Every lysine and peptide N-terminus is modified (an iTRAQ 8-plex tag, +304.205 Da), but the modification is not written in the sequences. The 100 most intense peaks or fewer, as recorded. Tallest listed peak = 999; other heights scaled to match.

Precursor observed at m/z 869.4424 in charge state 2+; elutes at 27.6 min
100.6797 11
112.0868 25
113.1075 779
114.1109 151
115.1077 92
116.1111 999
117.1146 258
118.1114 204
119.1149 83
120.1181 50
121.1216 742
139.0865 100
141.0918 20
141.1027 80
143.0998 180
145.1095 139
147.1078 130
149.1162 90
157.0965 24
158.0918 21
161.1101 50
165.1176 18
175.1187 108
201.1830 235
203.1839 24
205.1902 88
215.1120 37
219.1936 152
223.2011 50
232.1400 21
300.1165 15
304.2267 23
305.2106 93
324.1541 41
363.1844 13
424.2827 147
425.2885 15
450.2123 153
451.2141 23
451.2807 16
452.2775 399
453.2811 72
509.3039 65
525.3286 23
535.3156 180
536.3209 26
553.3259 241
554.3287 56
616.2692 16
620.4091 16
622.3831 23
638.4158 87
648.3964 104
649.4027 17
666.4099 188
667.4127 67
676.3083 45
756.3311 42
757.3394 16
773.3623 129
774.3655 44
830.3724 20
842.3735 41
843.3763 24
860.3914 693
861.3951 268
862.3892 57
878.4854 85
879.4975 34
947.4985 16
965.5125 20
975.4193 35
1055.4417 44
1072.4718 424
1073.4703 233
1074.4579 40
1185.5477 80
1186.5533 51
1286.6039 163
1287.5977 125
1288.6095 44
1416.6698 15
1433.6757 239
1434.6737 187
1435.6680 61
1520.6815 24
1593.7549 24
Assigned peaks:
  175.1187 y1 +R
  232.1400 y2 +G
  363.1844 y3 +M
  450.2123 y4 +S
  676.3083 y6 +PE
  773.3623 y7 +P
  860.3914 y8 +S
  975.4193 y9 +D
  1072.4718 y10 +P
  1185.5477 y11 +L
  1286.6039 y12 +T
  452.2775 b1 +F
  553.3259 b2 +T
  666.4099 b3 +L
  878.4854 b5 +PD
  965.5125 b6 +S
  158.0918 y1-NH3
  215.1120 y2-NH3
  756.3311 y7-NH3
  842.3735 y8-H2O
  1055.4417 y10-NH3
  535.3156 b2-H2O
  648.3964 b3-H2O
  424.2827 a1
  525.3286 a2
  638.4158 a3
  300.1165 int. PDS
  324.1541 int. PPE
  112.0868 R-NH3 immonium
  305.2106 whole tag
  113.1075 reporter
  114.1109 reporter
  115.1077 reporter
  116.1111 reporter
  117.1146 reporter
  118.1114 reporter
  119.1149 reporter
  120.1181 reporter
  121.1216 reporter
  425.2885 a1 isotope
  451.2141 y4 isotope
  453.2811 b1 isotope
  536.3209 b2-H2O isotope
  554.3287 b2 isotope
  649.4027 b3-H2O isotope
  667.4127 b3 isotope
  757.3394 y7-NH3 isotope
  774.3655 y7 isotope
  843.3763 y8-H2O isotope
  861.3951 y8 isotope
  1073.4703 y10 isotope
  1186.5533 y11 isotope
  1287.5977 y12 isotope
  1288.6095 y12 2nd isotope
Peptide matches: {"FTLPDSPPESMGR": "99%"}
Mods: only the fixed ones
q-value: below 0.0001

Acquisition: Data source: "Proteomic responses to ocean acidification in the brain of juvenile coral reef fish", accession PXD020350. Sample: Acanthochromis polyacanthus. Whole brain proteins from AllPrep flow-through, acetone precipitated, urea lysis, trypsin digestion, Sep-Pak desalting, iTRAQ 8-plex labelling of pooled samples, SCX fractionation into 15 fractions, nanoLC-MS/MS on Q Exactive HF, positive mode, top-10 HCD, three technical replicates. Experimental condition: material: whole brain; time: juvenile, 5 weeks old; extract: protein, tryptic peptides, SCX fractionated; mixed channels: control and elevated CO2 (short-term, long-term, inter-generational) for sensitive and tolerant parental phenotypes. Digestion of the proteins employed trypsin. Measured on Q Exactive HF.